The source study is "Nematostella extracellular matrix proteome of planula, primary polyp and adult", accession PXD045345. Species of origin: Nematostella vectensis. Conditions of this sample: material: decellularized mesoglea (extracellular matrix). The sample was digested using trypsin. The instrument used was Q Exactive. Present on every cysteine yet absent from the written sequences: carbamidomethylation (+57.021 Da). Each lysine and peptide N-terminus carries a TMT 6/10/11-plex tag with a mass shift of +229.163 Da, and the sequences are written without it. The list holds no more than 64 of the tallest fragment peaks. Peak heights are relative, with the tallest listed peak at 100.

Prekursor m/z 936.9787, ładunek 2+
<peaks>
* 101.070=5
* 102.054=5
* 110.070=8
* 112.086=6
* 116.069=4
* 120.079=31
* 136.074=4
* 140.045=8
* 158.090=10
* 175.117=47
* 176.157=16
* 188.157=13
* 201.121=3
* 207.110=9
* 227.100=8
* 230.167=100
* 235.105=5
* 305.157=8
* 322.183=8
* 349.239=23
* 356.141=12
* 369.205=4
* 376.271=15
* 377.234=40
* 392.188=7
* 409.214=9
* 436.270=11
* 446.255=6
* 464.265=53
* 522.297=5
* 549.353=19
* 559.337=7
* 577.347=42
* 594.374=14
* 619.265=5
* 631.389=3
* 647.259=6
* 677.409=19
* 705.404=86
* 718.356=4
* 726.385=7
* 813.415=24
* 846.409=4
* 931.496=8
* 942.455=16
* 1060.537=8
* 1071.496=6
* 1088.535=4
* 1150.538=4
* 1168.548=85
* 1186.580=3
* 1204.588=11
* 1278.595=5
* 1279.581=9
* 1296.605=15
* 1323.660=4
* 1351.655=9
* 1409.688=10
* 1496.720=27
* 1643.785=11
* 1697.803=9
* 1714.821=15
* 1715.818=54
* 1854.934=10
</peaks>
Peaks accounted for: 175.117 [y1 +R], 322.183 [y2 +F], 409.214 [y3 +S], 522.297 [y4 +I], 726.385 [y6 +GF], 813.415 [y7 +S], 942.455 [y8 +E], 1071.496 [y9 +E], 1168.548 [y10 +P], 1296.605 [y11 +Q], 1409.688 [y12 +L], 1496.720 [y13 +S], 377.234 [b1 +F], 464.265 [b2 +S], 577.347 [b3 +L], 705.404 [b4 +Q], 931.496 [b6 +PE], 1060.537 [b7 +E], 1204.588 [b9 +SG], 1351.655 [b10 +F], 158.090 [y1-NH3], 305.157 [y2-NH3], 392.188 [y3-NH3], 1150.538 [y10-H2O], 1278.595 [y11-H2O], 1279.581 [y11-NH3], 446.255 [b2-H2O], 559.337 [b3-H2O], 1186.580 [b9-H2O], 349.239 [a1], 436.270 [a2], 549.353 [a3], 677.409 [a4], 1323.660 [a10], 201.121 [int. SL], 207.110 [int. SF-CO], 227.100 [int. PE], 235.105 [int. SF], 356.141 [int. PEE], 647.259 [int. PEESGF], 101.070 [immonium Q], 102.054 [immonium E], 112.086 [immonium R-NH3], 120.079 [immonium F], 230.167 [intact tag]
Call: FSLQPEESGFISFR - 99%
PTMs: only the fixed ones | Precursor error: -10.2 ppm | Bond coverage: 13 of 13 | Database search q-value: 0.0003 | Protein: Nuclear receptor coactivator 4 N-terminal domain-containing protein (NEMVEDRAFT_v1g239926, A7RQ97) | Organism: Nematostella vectensis